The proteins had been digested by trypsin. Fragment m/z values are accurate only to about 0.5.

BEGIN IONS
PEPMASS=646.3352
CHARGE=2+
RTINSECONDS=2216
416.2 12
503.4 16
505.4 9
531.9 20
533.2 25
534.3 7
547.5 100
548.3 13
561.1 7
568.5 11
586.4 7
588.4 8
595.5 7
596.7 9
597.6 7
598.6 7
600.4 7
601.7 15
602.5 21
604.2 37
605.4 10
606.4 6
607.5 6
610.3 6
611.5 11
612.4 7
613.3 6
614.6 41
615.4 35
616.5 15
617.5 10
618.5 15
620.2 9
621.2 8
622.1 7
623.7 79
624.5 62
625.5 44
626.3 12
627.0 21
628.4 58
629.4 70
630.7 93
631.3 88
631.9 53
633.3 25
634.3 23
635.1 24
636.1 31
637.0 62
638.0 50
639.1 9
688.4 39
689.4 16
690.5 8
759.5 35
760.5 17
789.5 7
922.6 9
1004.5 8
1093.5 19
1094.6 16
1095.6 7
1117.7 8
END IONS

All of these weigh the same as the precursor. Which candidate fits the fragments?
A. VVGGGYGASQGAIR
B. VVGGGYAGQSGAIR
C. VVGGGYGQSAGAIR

B, namely VVGGGYAGQSGAIR. The b and y ion matches total 10 for A, 14 for B and 9 for C.

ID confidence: 0.90
Annotation: [(416.2, "y4"), (503.4, "y5"), (533.2, "b6"), (534.3, "b6 isotope"), (547.5, "y12^2+"), (586.4, "b7-H2O"), (604.2, "b7"), (605.4, "b7 isotope"), (631.3, "y6"), (633.3, "a8"), (637.0, "p-H2O^2+"), (688.4, "y7"), (689.4, "y7 isotope"), (759.5, "y8"), (760.5, "y8 isotope"), (789.5, "b9"), (1004.5, "b12"), (1093.5, "y12"), (1094.6, "y12 isotope"), (1117.7, "b13")]